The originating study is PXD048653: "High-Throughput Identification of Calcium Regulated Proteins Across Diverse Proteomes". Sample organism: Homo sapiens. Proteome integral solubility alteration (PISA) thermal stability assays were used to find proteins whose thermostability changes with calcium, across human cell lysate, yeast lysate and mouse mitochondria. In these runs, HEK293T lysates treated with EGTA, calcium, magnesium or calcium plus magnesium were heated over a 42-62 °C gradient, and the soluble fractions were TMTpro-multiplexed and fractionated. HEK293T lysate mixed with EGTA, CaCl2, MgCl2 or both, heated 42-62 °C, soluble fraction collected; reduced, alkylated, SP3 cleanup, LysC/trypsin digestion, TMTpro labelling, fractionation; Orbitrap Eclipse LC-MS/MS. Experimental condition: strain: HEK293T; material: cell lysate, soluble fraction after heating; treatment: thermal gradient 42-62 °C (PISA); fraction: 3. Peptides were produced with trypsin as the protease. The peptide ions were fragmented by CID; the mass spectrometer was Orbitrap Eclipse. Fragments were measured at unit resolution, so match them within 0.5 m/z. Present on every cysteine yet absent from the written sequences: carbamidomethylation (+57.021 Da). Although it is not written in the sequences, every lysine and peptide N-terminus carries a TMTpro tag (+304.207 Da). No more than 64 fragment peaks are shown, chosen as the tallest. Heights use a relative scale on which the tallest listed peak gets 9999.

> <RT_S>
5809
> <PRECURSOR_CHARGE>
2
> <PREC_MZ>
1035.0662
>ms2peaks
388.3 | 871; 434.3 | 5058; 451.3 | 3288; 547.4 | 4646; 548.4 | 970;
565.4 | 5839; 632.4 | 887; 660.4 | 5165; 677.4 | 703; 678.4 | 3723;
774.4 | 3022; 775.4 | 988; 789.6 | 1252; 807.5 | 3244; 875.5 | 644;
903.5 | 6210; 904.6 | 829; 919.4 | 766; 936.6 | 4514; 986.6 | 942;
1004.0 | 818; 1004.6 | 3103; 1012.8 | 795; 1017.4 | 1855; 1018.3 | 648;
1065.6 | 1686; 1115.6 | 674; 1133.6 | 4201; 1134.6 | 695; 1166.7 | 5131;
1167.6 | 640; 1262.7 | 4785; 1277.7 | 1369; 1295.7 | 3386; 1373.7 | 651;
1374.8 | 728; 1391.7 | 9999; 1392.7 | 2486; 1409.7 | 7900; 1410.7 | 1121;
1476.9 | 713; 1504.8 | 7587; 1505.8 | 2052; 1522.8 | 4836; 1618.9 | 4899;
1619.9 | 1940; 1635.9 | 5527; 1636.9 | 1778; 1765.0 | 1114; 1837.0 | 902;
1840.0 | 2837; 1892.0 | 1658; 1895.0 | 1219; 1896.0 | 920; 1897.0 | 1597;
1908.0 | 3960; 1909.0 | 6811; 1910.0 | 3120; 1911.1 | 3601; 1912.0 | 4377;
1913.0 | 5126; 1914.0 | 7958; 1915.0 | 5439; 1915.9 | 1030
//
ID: ELLNETEEEINK
Certainty: near certain, 99%
Modified residues: only the fixed ones
Formula: C77[13C]14H151N17[15N]4O32
Mass error: -0.3 ppm
Intensity explained: 66%
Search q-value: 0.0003
Source protein: Kinetochore protein NDC80 homolog (NDC80, O14777)
Location: 463-474
Taxon: Homo sapiens
Neutral mass: 2068.118 Da
Residues whose order the peaks leave open: none
Marked peaks:
b1	434.3
y1	451.3
b2	547.4
y2	565.4
a3	632.4
b3	660.4
y3	678.4
b4	774.4
b4 isotope	775.4
y4	807.5
a5	875.5
b5	903.5
b5 isotope	904.6
y5-NH3	919.4
y5	936.6
b6-H2O	986.6
b6	1004.6
y6	1065.6
b7-H2O	1115.6
b7	1133.6
b7 isotope	1134.6
y7	1166.7
y7 isotope	1167.6
b8	1262.7
y8-H2O	1277.7
y8	1295.7
b9-H2O	1373.7
b9-NH3	1374.8
b9	1391.7
y9	1409.7
y9 isotope	1410.7
a10	1476.9
b10	1504.8
y10	1522.8
b11	1618.9
b11 isotope	1619.9
y11	1635.9
y11 isotope	1636.9